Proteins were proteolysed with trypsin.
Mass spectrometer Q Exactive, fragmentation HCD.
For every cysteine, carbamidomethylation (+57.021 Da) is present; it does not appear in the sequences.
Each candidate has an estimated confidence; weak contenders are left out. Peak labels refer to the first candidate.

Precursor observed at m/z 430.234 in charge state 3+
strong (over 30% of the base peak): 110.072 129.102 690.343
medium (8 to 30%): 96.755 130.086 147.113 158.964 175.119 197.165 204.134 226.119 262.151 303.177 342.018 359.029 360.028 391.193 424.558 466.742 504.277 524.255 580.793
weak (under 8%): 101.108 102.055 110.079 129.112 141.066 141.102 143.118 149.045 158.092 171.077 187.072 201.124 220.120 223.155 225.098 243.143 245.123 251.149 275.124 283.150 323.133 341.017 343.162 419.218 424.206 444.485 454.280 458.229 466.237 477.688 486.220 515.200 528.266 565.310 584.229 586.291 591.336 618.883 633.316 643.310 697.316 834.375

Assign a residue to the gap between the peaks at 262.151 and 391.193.
Delta = 129.042; match: glutamate (E) (residue mass 129.043).

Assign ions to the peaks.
[(175.119, "y1"), (262.151, "y2"), (391.193, "y3"), (504.277, "y4"), (633.316, "y5"), (690.343, "y6"), (466.742, "y8(2+)"), (524.255, "y9(2+)"), (580.793, "y10(2+)"), (158.092, "y1-NH3"), (245.123, "y2-NH3"), (458.229, "y8-NH3(2+)"), (101.108, "a1"), (424.558, "p-NH3(3+)"), (343.162, "internal IDN"), (102.055, "immonium E"), (129.112, "immonium R")]

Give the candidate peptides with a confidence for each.
#1 KIDNKGEIESR | 99%
Another precursor seems to contribute: HSTEEIHHIGK (3+, m/z 429.89): y1 147.113, y2 204.134, b2 225.098, y4 454.280, b5 584.229, y5 591.336, b6 697.316, b7 834.375